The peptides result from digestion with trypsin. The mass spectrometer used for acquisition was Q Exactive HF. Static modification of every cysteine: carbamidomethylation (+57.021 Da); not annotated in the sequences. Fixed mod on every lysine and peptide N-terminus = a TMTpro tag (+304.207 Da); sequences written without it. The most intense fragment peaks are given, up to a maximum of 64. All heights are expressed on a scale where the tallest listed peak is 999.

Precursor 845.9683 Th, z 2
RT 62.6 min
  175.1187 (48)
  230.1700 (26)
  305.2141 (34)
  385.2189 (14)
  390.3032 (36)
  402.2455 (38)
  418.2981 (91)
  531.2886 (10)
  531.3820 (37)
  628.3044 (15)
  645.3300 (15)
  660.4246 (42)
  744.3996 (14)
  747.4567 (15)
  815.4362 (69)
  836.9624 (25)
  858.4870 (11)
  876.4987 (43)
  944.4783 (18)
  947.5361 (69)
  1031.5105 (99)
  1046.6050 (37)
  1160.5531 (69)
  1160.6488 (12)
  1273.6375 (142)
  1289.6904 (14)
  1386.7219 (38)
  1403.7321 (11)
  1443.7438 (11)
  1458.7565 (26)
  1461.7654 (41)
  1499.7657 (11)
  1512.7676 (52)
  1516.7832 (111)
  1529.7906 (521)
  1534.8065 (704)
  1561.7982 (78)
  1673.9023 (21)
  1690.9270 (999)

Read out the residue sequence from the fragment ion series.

Since the precursor at m/z 845.9683 has charge 2+, its neutral mass is 1689.922 Da.

y series | from C-terminus | start H2O + H+ (19.018):
y1 175.1187: +156.1009 = R
y3 402.2455: +227.1268 = tentatively A + R, or L/I + N, or Q + V, order unknown
y4 531.2886: +129.0431 = E
y5 645.3300: +114.0414 = N
y6 744.3996: +99.0696 = V
y7 815.4362: +71.0366 = A
y8 944.4783: +129.0421 = E
y9 1031.5105: +87.0322 = S
y10 1160.5531: +129.0426 = E
y11 1273.6375: +113.0844 = L/I
The last y ion falls 417.29 short of MH+, which corresponds to L/I with the terminal +304.21

b-ion ladder, read starting at the N-terminus, from a single proton (1.007):
b1 418.2981: +417.2908 = L/I with the terminal +304.21
b2 531.3820: +113.0839 = L/I
b3 660.4246: +129.0426 = E
b4 747.4567: +87.0321 = S
b5 876.4987: +129.0420 = E
b6 947.5361: +71.0374 = A
b7 1046.6050: +99.0689 = V
b8 1160.6488: +114.0438 = N
b9 1289.6904: +129.0416 = E
b10 1403.7321: +114.0417 = N
From the final b ion to the whole peptide (MH+ minus water): 269.19 = tentatively L/I + R, order unknown

Given the precursor mass, the b ion at 1403.7321 and the y ion at 175.1187 break bonds that are 113.09 apart: L/I

Result: LLESEAVNENLR, 1689.922 Da (calculated). These steps cannot tell L from I.

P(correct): 0.99
Peak assignments: 175.1187 y1, 402.2455 y3, 531.2886 y4, 645.3300 y5, 744.3996 y6, 815.4362 y7, 944.4783 y8, 1031.5105 y9, 1160.5531 y10, 1273.6375 y11, 418.2981 b1, 531.3820 b2, 660.4246 b3, 747.4567 b4, 876.4987 b5, 947.5361 b6, 1046.6050 b7, 1160.6488 b8, 1289.6904 b9, 1403.7321 b10, 385.2189 y3-NH3, 628.3044 y5-NH3, 858.4870 b5-H2O, 390.3032 a1, 836.9624 p-H2O^2, 1690.9270 p, 305.2141 cleaved tag